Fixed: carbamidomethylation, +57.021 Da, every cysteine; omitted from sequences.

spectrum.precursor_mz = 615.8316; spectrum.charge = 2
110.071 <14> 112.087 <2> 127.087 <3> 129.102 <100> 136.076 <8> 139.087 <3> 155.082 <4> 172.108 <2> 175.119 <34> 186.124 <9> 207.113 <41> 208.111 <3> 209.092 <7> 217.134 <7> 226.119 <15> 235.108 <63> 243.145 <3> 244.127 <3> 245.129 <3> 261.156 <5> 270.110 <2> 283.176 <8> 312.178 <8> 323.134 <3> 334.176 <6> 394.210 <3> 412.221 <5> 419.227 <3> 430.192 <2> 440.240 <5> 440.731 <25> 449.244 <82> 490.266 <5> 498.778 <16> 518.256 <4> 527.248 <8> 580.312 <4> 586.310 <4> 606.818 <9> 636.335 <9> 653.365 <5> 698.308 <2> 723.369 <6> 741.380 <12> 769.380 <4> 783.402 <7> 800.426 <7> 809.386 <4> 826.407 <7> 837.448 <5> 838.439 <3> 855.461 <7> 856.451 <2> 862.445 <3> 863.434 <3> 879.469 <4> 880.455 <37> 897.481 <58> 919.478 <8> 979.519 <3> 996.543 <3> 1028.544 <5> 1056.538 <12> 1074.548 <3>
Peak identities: y8 2+ = 449.244 | b2 = 235.108 | y8 = 897.481 | a2 = 207.113 | y8-NH3 = 880.455 | y1 = 175.119 | y8-NH3 2+ = 440.731 | y9 2+ = 498.778 | Imm-H = 110.071 | b10 = 1056.538 | y6-NH3 = 636.335 | p-H2O 2+ = 606.818 | Imm-Y = 136.076 | b9 = 919.478 | y2 = 312.178 | y7 = 800.426 | y7-NH3 = 783.402 | PF-CO internal = 217.134 | b3 = 334.176 | y9-NH3 2+ = 490.266 | y6 = 653.365 | a10 = 1028.544 | PFGAGR internal = 586.310 | y10 2+ = 580.312 | y9 = 996.543 | PF internal = 245.129 | y9-NH3 = 979.519 | Imm-R-NH3 = 112.087
Suggested sequence: AYVPFGAGRHR
Confidence: 0.99
Intensity explained: 65% | Bonds covered: 7 of 10 | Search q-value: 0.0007 | Protein's organism: Homo sapiens | Precursor neutral mass: 1229.649 Da

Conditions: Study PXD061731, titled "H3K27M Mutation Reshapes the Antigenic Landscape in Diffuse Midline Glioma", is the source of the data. The sample comes from Homo sapiens. Sample details: strain: BT245; material: cells; genotype: H3K27M knockout (mutant H3F3A allele disrupted); health: diffuse midline glioma, H3K27-altered; treatment: untreated; medium: tumour stem medium; extract: HLA class I immunoprecipitation (W6/32). These are peptides measured without any protease digest. The instrument in this experiment was Orbitrap Exploris 480; ions were fragmented by HCD.